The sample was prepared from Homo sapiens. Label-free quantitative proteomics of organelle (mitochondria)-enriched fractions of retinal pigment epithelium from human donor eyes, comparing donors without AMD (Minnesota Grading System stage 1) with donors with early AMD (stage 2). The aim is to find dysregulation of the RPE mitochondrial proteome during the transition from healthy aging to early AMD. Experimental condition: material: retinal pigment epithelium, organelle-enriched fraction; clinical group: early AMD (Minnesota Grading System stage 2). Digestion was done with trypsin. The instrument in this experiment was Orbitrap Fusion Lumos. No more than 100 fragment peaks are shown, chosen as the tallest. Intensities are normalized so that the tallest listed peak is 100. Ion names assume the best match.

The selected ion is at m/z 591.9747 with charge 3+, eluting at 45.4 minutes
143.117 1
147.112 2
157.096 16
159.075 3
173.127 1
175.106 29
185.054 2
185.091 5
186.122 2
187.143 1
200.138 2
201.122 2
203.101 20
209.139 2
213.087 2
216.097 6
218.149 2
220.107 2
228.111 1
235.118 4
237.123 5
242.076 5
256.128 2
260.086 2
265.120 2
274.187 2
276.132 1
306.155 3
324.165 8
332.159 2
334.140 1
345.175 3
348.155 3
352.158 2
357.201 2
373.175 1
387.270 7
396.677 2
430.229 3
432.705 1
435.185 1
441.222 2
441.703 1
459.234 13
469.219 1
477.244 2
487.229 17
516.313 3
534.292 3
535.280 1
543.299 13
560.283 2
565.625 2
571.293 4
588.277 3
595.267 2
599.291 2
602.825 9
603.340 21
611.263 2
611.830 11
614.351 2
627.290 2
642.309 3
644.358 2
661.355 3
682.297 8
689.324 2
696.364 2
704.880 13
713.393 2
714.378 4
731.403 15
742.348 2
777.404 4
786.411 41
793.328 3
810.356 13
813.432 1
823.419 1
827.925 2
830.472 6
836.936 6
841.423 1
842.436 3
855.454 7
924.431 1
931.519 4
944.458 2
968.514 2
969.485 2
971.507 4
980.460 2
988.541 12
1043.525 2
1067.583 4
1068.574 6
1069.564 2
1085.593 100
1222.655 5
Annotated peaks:
y10: 1085.593
y14++: 786.411
a2: 175.106
y5: 603.340
b2: 203.101
YSVH internal: 487.229
y6: 731.403
y13++: 704.880
y10++: 543.299
y9: 988.541
y11++: 611.830
y11-H2O++: 602.825
SVH internal: 324.165
y3: 387.270
QS internal: 216.097
y7: 830.472
y15++: 836.936
y10-NH3: 1068.574
b2-H2O: 185.091
y11: 1222.655
TY-CO internal: 237.123
y8: 931.519
y6-NH3: 714.378
y14-H2O++: 777.404
HP internal: 235.118
y9-NH3: 971.507
y10-H2O: 1067.583
SVH-H2O internal: 306.155
b3-H2O: 348.155
y4: 516.313
y10-H2O++: 534.292
GT internal: 159.075
y2: 274.187
y6-H2O++: 357.201
y6-H2O: 713.393
PGT internal: 256.128
y13-NH3++: 696.364
TV internal: 201.122
b6: 689.324
y15-H2O++: 827.925
TY internal: 265.120
b4-H2O: 435.185
TV-CO internal: 173.127
Match: TTYSVHPGTVQSELVR [firm, 99%]
Calculated mass: 1772.9057 Da
Explained intensity: 72%
Cleavages seen: 13 of 15
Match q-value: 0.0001
Protein: Retinol dehydrogenase 11 (RDH11, Q8TC12)
Residues: 226-241
Observed mass: 1772.902 Da
Order not fixed by the main ion series: S4-V5, V15-R16